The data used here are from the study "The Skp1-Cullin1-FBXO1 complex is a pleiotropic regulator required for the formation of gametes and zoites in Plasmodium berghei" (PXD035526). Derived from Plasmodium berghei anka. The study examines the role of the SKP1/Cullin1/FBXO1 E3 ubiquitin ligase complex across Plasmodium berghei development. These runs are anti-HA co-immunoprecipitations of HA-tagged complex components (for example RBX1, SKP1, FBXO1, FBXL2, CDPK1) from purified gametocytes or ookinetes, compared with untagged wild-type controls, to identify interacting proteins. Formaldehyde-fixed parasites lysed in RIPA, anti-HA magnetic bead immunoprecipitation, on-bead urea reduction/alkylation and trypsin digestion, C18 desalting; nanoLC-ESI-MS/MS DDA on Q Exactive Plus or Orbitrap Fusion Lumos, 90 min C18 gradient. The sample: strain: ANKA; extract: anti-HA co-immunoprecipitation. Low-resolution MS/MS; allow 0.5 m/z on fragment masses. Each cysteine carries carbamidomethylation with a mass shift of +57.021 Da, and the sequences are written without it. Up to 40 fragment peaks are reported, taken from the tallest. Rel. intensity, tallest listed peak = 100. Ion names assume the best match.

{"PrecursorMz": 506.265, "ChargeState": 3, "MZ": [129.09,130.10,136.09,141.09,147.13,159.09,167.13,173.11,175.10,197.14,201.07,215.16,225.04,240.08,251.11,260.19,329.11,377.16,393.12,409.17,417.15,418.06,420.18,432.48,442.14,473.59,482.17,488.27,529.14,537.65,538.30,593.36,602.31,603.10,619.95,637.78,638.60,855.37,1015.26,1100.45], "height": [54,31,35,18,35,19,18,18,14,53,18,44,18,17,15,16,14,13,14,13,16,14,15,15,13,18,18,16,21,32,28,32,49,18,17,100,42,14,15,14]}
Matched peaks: {"y1": 147.13, "y2": 260.19, "y3": 420.18, "y6^2": 417.15, "y7^2": 473.59, "y8^2": 537.65, "y9^2": 602.31, "y10^2": 637.78, "y1-H2O": 129.09, "y9-H2O^2": 593.36, "b2-H2O": 225.04, "a2": 215.16}
Suggested sequence: ELAEQIRQECIK [99%]
Mods: only the fixed ones
Molecular formula: C63H109N19O22S
Calculated monoisotopic mass: 1515.7715 Da
Cleavages seen: 8 of 11